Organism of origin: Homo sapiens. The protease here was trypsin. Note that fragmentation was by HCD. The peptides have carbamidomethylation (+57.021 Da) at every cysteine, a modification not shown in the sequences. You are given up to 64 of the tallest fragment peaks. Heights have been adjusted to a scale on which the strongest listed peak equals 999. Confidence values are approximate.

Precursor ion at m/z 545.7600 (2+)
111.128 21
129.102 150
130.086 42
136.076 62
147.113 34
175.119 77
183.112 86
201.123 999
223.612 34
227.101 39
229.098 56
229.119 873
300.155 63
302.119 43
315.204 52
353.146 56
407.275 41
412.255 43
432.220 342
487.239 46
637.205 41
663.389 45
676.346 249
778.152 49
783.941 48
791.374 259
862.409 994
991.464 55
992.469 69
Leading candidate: VEADMIQ[Deamidated]QR
Confidence: 45%
Close rivals: VEADMIQQ[Deamidated]R - 40%
Localization is not certain.
Interpreted peaks, assuming the first:
a(2): 201.12
y(7): 862.41
b(2): 229.12
y(3): 432.22
y(6): 791.37
y(5): 676.35
y(1): 175.12
b(3): 300.16